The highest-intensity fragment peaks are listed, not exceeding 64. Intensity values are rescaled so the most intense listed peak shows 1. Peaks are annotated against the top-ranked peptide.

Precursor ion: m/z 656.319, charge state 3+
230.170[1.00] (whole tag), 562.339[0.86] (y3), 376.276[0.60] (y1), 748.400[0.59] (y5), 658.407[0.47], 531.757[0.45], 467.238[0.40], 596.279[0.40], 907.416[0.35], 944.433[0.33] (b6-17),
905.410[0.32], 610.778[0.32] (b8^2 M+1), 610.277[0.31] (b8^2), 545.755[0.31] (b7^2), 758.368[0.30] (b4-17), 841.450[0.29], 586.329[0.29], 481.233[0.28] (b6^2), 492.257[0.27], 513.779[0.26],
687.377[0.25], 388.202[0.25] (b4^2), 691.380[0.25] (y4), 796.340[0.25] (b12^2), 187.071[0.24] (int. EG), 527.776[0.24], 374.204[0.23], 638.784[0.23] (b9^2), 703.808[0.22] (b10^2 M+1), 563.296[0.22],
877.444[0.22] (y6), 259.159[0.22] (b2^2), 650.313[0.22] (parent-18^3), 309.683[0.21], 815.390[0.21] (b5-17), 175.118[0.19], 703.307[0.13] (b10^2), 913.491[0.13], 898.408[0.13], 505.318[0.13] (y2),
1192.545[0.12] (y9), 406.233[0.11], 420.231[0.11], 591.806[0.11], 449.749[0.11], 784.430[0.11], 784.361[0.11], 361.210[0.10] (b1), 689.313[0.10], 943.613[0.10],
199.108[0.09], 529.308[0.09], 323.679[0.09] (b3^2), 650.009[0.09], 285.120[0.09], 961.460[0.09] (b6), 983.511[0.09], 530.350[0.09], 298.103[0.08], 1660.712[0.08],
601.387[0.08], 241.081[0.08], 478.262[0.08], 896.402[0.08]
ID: (+229.16)-MREEGEEEGEGEK(+229.16), secure
Modifications: a TMT 6/10/11-plex tag on the N-terminus and a TMT 6/10/11-plex tag on K13
Chemical formula: C74[13C]8H133N19[15N]2O32S
Theoretical neutral mass: 1965.9355 Da
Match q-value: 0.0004
From protein: Interferon-induced protein with tetratricopeptide repeats 2 (IFIT2, P09913)
Residues: 222-234
Organism: Homo sapiens
Precursor neutral mass: 1965.935 Da
Residues the ladder does not order: G5-E6

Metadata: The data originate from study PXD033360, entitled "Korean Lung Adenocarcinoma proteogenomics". Species of origin: Homo sapiens. Experimental condition: material: lung tissue; clinical group: never-smoker lung adenocarcinoma without EGFR or ALK alteration; extract: tryptic peptides, high-pH reversed-phase fraction, global proteome; fraction: 22. The enzyme used for digestion was trypsin. Spectra were recorded on Q Exactive using HCD fragmentation.